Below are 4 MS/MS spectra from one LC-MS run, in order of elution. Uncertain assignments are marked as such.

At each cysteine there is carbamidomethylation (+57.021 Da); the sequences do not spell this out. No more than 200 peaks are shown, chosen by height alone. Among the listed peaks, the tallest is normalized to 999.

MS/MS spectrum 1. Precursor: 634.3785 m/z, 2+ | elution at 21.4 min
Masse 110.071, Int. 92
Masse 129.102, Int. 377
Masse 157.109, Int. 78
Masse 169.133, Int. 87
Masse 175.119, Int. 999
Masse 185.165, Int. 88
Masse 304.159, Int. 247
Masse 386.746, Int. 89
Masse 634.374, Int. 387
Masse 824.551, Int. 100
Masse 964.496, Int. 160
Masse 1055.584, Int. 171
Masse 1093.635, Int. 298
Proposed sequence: RIELALKPGDR
Posterior probability: 0.60
Other possibilities: n/a
Peak annotations:
175.12,y1
634.37,parent^2+
1093.64,b10
824.55,b7
157.11,y1-18

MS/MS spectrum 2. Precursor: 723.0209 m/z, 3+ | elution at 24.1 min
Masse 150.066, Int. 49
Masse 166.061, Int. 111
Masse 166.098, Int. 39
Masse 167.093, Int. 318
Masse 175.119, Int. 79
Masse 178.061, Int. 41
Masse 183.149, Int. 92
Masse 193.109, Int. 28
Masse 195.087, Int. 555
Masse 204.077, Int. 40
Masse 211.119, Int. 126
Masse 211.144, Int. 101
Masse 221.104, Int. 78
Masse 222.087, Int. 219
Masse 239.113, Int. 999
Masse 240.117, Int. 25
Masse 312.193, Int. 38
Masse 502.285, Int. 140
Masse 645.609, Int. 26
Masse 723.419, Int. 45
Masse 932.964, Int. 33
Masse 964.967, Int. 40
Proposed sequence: THPLTPAAAWTQM[+15.9949]QDGNRR
Posterior probability: 0.60
Other possibilities: n/a
Peak annotations:
239.11,b2
502.29,y4
211.12,a2
211.14,internal-PL
183.15,internal-PL-28
175.12,y1
221.10,b2-18
964.97,y17^2+
312.19,internal-PLT
240.12,b2 13C

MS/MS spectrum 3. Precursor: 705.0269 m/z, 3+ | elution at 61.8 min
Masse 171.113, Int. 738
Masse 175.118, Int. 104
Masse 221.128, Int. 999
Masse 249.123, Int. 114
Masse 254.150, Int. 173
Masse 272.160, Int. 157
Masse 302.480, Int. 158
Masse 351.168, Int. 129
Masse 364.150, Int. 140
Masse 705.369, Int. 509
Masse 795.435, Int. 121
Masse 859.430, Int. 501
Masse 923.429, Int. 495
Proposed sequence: GITFDTGGLSLKPAASM[+15.9949]VGM[+15.9949]K
Posterior probability: 0.60
Other possibilities: n/a
Peak annotations:
221.13,internal-TF-28
171.11,b2
859.43,y9-64
923.43,y9
254.15,b3-18
272.16,b3
364.15,internal-TFD
351.17,y3
249.12,internal-TF

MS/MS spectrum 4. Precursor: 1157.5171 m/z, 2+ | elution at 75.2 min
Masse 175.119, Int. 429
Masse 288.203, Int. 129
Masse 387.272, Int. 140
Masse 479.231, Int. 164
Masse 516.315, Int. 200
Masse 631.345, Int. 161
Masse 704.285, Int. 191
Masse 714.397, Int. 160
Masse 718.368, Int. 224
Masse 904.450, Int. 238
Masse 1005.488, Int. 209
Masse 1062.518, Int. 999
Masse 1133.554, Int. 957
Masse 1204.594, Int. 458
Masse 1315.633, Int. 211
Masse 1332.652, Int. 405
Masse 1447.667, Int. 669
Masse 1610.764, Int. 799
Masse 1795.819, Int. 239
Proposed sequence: SDASGTNAYDQAAGTWSDEVLR
Posterior probability: 0.99
Other possibilities: n/a
Intensity explained: 95%
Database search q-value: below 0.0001
Peak annotations:
1062.52,y9
1133.55,y10
1610.76,y14
1447.67,y13
1204.59,y11
175.12,y1
1332.65,y12
1795.82,y16
904.45,y7
718.37,y6
1315.63,y12-17
1005.49,y8
516.32,y4
704.29,b8
631.35,y5
387.27,y3
288.20,y2

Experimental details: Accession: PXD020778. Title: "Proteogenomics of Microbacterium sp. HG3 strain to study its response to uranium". The sample derives from Microbacterium sp. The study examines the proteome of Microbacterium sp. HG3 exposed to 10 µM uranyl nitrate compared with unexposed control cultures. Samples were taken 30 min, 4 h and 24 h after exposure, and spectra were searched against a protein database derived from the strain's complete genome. Sample details: strain: HG3. Proteins were cut into peptides with trypsin. Instrument of acquisition: Q Exactive HF.